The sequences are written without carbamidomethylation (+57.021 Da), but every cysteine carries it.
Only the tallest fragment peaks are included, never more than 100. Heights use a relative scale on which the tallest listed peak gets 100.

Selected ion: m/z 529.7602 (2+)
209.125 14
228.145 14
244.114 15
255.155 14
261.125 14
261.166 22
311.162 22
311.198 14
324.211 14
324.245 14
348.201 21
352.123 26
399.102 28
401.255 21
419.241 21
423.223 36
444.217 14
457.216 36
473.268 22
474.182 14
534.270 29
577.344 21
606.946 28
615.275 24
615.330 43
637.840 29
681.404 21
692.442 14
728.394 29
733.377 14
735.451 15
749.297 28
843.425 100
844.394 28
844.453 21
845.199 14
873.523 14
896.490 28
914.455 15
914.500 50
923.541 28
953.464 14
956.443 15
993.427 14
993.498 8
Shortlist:
1. SGADLSAFYK (90%)
Molecular formula: C48H71N11O16; Share of listed intensity explained: 21%; Backbone bonds with an ion: 4 of 9; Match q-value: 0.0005; Source protein: Pectinesterase (COLO4_23317, A0A1R3IHD2); Location: 268-277; Species: Corchorus olitorius; Precursor neutral mass: 1057.506 Da; Stretches of unproven order: S1-G2, S6-K10
Fragment matches: 843.425 is y7, 615.330 is y5, 728.394 is y6, 914.455 is y8, 444.217 is b5, 953.464 is y9-H2O

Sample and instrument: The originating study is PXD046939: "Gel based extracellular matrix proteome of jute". Organism of origin: Corchorus olitorius. The study builds a reference extracellular matrix (cell wall) proteome of jute seedlings, the stem-rot-susceptible cultivar O-4. The ECM fraction was purified by mechanical disruption and CaCl2 extraction, checked for purity against crude extract and supernatants on 1-D gels, and gel bands of the enriched fraction were identified by LC-MS/MS in three biological replicates. Recorded for this sample: strain: O-4; material: seedling. Peptides were generated by digestion with trypsin. The instrument in this experiment was TripleTOF 6600.